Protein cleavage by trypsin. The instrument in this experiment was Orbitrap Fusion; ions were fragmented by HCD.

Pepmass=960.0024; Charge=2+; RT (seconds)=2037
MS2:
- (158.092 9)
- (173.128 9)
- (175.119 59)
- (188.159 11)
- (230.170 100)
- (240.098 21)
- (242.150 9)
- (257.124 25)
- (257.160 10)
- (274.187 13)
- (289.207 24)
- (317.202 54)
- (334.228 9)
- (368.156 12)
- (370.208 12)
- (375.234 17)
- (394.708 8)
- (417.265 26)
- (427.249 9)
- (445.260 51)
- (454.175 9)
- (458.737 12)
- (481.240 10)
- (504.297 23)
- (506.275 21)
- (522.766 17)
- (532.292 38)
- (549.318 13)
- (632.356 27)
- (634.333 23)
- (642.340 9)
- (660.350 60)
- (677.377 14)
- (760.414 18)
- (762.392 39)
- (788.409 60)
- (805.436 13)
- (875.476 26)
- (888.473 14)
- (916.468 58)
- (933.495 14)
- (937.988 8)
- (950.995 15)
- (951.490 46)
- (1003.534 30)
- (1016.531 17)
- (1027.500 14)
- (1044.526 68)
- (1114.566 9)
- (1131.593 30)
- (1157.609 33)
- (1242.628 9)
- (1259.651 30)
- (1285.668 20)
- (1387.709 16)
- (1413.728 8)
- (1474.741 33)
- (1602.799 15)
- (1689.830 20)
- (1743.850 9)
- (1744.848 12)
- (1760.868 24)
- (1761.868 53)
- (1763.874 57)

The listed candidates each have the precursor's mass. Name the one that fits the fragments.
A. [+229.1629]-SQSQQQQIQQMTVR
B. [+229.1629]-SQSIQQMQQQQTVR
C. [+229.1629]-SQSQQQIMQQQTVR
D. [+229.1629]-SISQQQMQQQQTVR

Result: A, [+229.1629]-SQSQQQQIQQMTVR.

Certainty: very high
Fragment ions:
mz,ion
230.170,cleaved tag
1044.526,b7+
788.409,b5+
660.350,b4+
175.119,y1+
916.468,b6+
317.202,b1+
445.260,b2+
951.490,parent-NH3++
762.392,y6+
532.292,b3+
1157.609,b8+
1474.741,y12+
1259.651,y10+
1003.534,y8+
1131.593,y9+
632.356,a4+
417.265,a2+
875.476,y7+
257.124,internal QQ
289.207,a1+
504.297,a3+
634.333,y5+
506.275,y4+
1285.668,b9+
760.414,a5+
375.234,y3+
1016.531,a7+
1387.709,y11+
1602.799,y13+
950.995,parent-H2O++
888.473,a6+
1027.500,b7-NH3+
274.187,y2+
370.208,internal QQI
257.160,y2-NH3+
1114.566,y9-NH3+
1242.628,y10-NH3+
242.150,internal QI
642.340,b4-H2O+
158.092,y1-NH3+
427.249,b2-H2O+
1413.728,b10+